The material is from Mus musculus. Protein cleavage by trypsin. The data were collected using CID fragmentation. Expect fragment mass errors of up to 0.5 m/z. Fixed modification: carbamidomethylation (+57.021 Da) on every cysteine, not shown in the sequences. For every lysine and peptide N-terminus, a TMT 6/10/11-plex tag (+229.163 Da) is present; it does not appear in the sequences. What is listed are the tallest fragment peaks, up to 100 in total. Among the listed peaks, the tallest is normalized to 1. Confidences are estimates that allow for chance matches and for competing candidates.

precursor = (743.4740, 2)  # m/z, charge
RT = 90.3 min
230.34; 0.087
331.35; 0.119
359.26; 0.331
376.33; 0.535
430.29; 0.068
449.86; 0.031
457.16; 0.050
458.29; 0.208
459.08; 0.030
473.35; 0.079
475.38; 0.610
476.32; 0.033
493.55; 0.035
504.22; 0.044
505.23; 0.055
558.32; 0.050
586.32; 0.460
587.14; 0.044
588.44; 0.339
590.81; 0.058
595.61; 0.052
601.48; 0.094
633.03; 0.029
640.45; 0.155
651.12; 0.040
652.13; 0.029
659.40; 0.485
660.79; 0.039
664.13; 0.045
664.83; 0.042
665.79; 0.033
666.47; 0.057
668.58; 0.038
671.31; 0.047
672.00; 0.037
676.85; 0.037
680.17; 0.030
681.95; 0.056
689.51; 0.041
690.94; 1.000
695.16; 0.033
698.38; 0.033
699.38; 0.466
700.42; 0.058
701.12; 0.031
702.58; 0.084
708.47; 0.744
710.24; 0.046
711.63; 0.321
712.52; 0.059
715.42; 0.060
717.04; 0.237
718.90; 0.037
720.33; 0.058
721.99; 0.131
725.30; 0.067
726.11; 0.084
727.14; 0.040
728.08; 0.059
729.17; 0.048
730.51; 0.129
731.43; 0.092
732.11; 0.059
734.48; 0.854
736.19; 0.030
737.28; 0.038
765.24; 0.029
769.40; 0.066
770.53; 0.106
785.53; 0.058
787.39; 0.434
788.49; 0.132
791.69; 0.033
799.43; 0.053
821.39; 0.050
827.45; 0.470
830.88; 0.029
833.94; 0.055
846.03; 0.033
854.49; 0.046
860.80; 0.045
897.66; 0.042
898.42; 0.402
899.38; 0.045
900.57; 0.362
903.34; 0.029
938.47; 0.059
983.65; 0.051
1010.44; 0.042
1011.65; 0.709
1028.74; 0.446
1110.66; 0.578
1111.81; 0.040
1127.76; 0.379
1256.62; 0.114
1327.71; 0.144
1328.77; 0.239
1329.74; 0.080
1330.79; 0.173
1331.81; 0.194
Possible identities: {"EVQLQAIVK": "almost certain"}
Mods: only the fixed ones
Molecular formula: C62[13C]8H122N14[15N]2O18
Calculated monoisotopic mass: 1484.9332 Da
Error: +0.2 ppm
Share of listed intensity explained: 58%
Backbone bonds with an ion: 8 of 8
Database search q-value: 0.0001
From protein: S phase cyclin A-associated protein in the ER (Scaper, F8VQ70)
Protein positions: 605-613
Taxon: Mus musculus
Neutral mass: 1484.933 Da
Peak annotations: 331.35 [a1], 359.26 [b1], 376.33 [y1], 430.29 [a2], 458.29 [b2], 475.38 [y2], 476.32 [y2 iso1], 558.32 [a3], 586.32 [b3], 587.14 [b3 iso1], 588.44 [y3], 659.40 [y4], 699.38 [b4], 700.42 [b4 iso1], 734.48 [precursor-H2O(2+)], 770.53 [y5-NH3], 787.39 [y5], 788.49 [y5 iso1], 827.45 [b5], 898.42 [b6], 899.38 [b6 iso1], 900.57 [y6], 983.65 [a7], 1011.65 [b7], 1028.74 [y7], 1110.66 [b8], 1111.81 [b8 iso1], 1127.76 [y8]